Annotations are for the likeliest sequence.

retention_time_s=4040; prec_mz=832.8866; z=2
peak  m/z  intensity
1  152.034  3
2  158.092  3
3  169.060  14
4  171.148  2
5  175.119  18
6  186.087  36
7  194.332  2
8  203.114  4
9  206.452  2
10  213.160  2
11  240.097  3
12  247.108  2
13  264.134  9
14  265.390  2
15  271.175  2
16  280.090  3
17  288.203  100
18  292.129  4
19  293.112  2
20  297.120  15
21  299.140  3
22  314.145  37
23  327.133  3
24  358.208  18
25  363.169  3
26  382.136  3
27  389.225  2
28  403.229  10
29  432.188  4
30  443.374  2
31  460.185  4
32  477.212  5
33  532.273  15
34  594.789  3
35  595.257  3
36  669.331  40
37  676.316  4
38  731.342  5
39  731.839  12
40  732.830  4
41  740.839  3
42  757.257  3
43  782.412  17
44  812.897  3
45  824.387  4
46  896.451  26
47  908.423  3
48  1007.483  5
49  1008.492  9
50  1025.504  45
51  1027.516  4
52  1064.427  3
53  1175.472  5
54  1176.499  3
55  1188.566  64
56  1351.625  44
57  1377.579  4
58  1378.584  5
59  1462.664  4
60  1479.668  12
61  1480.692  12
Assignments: y1 (175.12); y2 (288.20); y3 (403.23); y4 (532.27); y5 (669.33); y6 (782.41); y7 (896.45); y8 (1025.50); y9 (1188.57); y9++ (594.79); y10 (1351.63); y10++ (676.32); y11 (1479.67); b2 (186.09); b3 (314.15); b4 (477.21); b11 (1377.58); y2-NH3 (271.18); y8-H2O (1007.48); y11-NH3 (1462.66); y11-H2O++ (731.34); y11-NH3++ (731.84); b2-NH3 (169.06); b3-NH3 (297.12); b4-NH3 (460.19); a2 (158.09); int. QY-CO (264.13); int. QY (292.13); int. YE (293.11); int. YY-CO (299.14); int. YY (327.13); int. HED (382.14); b11 isotope (1378.58)
What it could be:
1. GQQYYENLHEDIR (confidence 99%)
Modified residues: none
Molecular formula: C72H105N21O25
Calculated mass: 1663.7590 Da
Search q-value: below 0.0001
Protein: Small ribosomal subunit protein uS3 (rpsC, Q6MJ20)
Precursor neutral mass: 1663.759 Da
Residues the ladder does not order: G1-Q2

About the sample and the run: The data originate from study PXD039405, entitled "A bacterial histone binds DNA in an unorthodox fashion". Sample conditions: organism: Bdellovibrio bacteriovorus; material: cells; extract: whole cell extract; method: Q Exactive, HCD, 120 min gradient. Proteins were digested with trypsin. Dissociation method: HCD.